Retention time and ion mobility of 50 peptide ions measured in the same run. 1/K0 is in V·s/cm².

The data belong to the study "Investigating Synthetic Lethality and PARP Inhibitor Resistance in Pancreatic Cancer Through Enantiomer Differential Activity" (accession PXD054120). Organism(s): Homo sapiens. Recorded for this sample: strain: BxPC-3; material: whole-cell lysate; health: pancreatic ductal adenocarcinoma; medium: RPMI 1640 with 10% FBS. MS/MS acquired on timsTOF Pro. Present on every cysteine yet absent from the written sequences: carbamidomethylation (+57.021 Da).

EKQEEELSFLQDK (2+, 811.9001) RT 30.4 min; 1/K0 = 1.034
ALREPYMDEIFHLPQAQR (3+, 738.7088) RT 40.1 min; 1/K0 = 0.941
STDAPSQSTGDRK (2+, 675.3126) RT 7.3 min; 1/K0 = 0.951
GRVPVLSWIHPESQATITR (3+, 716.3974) RT 36.6 min; 1/K0 = 0.916
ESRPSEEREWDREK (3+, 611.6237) RT 13.2 min; 1/K0 = 0.828
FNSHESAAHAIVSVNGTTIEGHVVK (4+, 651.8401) RT 27.5 min; 1/K0 = 0.960
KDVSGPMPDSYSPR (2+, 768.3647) RT 21.4 min; 1/K0 = 1.016
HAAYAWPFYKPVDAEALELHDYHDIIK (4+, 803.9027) RT 43.4 min; 1/K0 = 1.079
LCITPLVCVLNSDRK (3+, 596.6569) RT 42.7 min; 1/K0 = 0.914
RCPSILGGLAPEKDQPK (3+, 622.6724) RT 25.6 min; 1/K0 = 0.937
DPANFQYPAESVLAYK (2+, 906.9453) RT 38.4 min; 1/K0 = 1.117
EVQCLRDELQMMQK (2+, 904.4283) RT 33.0 min; 1/K0 = 1.131
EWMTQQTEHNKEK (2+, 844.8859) RT 13.3 min; 1/K0 = 1.061
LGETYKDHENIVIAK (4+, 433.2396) RT 22.8 min; 1/K0 = 0.805
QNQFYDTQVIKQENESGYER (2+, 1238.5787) RT 28.3 min; 1/K0 = 1.273
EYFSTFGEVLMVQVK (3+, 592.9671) RT 58.7 min; 1/K0 = 0.874
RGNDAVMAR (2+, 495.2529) RT 10.9 min; 1/K0 = 0.830
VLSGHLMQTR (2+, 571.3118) RT 18.7 min; 1/K0 = 0.914
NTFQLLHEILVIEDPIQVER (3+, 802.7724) RT 58.2 min; 1/K0 = 1.017
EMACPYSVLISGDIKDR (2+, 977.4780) RT 38.6 min; 1/K0 = 1.195
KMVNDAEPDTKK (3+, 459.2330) RT 7.6 min; 1/K0 = 0.776
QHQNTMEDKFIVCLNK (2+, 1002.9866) RT 29.1 min; 1/K0 = 1.170
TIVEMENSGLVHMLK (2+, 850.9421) RT 38.6 min; 1/K0 = 1.122
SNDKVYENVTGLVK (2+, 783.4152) RT 29.7 min; 1/K0 = 1.055
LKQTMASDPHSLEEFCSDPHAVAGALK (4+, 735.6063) RT 32.4 min; 1/K0 = 0.990
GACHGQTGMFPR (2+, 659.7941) RT 16.8 min; 1/K0 = 0.954
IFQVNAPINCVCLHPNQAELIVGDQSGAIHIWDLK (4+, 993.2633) RT 50.8 min; 1/K0 = 1.163
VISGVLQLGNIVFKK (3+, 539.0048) RT 45.4 min; 1/K0 = 0.844
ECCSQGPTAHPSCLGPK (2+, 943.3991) RT 16.9 min; 1/K0 = 1.098
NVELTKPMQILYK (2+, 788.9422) RT 35.5 min; 1/K0 = 1.070
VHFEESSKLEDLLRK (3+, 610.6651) RT 31.3 min; 1/K0 = 0.884
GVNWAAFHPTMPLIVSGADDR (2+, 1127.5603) RT 47.0 min; 1/K0 = 1.299
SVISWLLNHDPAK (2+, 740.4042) RT 46.4 min; 1/K0 = 1.059
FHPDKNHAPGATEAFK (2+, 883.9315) RT 16.4 min; 1/K0 = 1.081
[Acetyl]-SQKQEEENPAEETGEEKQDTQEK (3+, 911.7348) RT 16.5 min; 1/K0 = 0.979
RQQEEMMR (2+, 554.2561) RT 11.8 min; 1/K0 = 0.891
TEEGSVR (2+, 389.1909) RT 20.4 min; 1/K0 = 0.737
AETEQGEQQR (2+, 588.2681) RT 9.6 min; 1/K0 = 0.856
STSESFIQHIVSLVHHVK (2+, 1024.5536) RT 43.7 min; 1/K0 = 1.212
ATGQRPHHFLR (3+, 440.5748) RT 7.5 min; 1/K0 = 0.823
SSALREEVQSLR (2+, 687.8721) RT 23.4 min; 1/K0 = 1.001
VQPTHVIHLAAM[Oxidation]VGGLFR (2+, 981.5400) RT 39.6 min; 1/K0 = 1.307
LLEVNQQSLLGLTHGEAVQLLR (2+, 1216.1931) RT 49.4 min; 1/K0 = 1.313
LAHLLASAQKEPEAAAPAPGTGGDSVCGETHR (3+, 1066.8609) RT 24.7 min; 1/K0 = 1.137
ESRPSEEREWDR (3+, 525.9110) RT 14.0 min; 1/K0 = 0.810
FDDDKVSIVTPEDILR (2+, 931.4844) RT 43.2 min; 1/K0 = 1.146
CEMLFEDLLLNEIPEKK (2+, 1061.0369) RT 52.6 min; 1/K0 = 1.277
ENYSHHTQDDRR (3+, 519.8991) RT 6.5 min; 1/K0 = 0.770
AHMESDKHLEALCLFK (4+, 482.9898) RT 30.2 min; 1/K0 = 0.832
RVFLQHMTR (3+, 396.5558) RT 15.8 min; 1/K0 = 0.754